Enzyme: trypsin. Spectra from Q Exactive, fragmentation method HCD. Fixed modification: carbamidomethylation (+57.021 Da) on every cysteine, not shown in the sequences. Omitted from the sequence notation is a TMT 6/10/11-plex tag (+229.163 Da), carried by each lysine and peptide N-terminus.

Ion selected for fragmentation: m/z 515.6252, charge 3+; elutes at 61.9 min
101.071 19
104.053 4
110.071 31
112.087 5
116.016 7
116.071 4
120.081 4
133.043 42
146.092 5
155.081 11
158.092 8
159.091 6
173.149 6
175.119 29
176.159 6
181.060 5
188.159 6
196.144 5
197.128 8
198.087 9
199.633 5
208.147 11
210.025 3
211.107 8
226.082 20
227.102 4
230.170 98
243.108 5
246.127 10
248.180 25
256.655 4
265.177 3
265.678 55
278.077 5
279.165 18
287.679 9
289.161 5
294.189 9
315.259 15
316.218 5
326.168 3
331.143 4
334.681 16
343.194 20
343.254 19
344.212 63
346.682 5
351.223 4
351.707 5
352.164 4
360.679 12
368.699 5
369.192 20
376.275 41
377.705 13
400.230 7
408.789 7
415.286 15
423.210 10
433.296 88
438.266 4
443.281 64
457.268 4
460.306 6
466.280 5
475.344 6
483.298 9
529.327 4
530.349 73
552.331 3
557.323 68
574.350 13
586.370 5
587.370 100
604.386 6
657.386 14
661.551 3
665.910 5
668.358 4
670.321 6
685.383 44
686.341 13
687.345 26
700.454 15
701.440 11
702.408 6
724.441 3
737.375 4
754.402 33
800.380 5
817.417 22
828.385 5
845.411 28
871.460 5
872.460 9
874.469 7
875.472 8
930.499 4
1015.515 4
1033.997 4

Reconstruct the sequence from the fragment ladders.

The precursor ion (m/z 515.6252, charge 3+) has a neutral mass of 1543.854 Da.

y ions read from the C-terminal end; the starting point is water plus a proton (19.018):
y1 376.275: +357.257 = K(+229.16)
y2 433.296: +57.021 = G
y3 530.349: +97.053 = P
y4 587.370: +57.021 = G
y5 700.454: +113.084 = L/I
From the end of the y ladder to the whole peptide (MH+): 844.41 = residues not identified by this step

b series read N-terminus first; origin at a proton (1.007):
b1 344.212: +343.205 = N with the terminal +229.16
b2 443.281: +99.069 = V
b3 557.323: +114.042 = N
b4 685.383: +128.060 = Q
b5 845.411: +160.028 = C(+57.02)
b7 1015.515: +170.104 = possibly A + V, or G + L/I
From the final b ion to the whole peptide (MH+ minus water): 511.34 = residues not identified by this step

The match is NVNQCLGPGK (calculated mass 1543.855 Da). These steps cannot tell L from I.

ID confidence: 0.99
Ions assigned:
587.370,y4
230.170,tag ion
433.296,y2
530.349,y3
557.323,b3
443.281,b2
344.212,b1
265.678,y3 2+
685.383,b4
133.043,imm C(cam)
376.275,y1
845.411,b5
817.417,a5
101.071,imm Q
415.286,a2
700.454,y5
657.386,a4
155.081,int. GP
294.189,y4 2+
316.218,a1
243.108,int. NQ
828.385,b5-NH3
668.358,b4-NH3
1015.515,b7
529.327,a3
331.143,int. CLG